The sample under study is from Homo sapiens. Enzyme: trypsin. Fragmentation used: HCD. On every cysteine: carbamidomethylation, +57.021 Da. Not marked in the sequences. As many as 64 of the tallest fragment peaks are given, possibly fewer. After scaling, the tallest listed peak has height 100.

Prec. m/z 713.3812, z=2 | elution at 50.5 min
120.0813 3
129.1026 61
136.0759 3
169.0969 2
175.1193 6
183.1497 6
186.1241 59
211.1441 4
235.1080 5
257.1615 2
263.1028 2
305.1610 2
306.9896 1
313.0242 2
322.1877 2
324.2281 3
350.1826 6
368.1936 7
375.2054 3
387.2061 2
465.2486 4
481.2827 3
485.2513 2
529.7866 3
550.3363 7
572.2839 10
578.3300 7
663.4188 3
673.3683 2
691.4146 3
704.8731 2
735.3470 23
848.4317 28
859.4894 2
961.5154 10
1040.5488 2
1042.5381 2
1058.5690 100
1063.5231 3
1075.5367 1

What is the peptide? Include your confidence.
[Gln->pyro-Glu]-QAGKPILYSYFR - 0.99

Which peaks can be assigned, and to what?
Imm-F (120.0813) | Imm-Y (136.0759) | y1 (175.1193) | int. PI-CO (183.1497) | int. GK (186.1241) | int. PI (211.1441) | int. AGK (257.1615) | y2-NH3 (305.1610) | y2 (322.1877) | int. PIL (324.2281) | b4-H2O (350.1826) | b4 (368.1936) | b5 (465.2486) | y3 (485.2513) | y8++ (529.7866) | a6 (550.3363) | y4 (572.2839) | b6 (578.3300) | a7 (663.4188) | b7 (691.4146) | precursor-NH3++ (704.8731) | y5 (735.3470) | y6 (848.4317) | y7 (961.5154) | y8-H2O (1040.5488) | y8 (1058.5690)

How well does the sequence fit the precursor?
Taking 713.3799 as the calculated m/z, the error equals +1.8 ppm.

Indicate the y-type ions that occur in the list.
y1, y2, y3, y4, y5, y6, y7 and y8.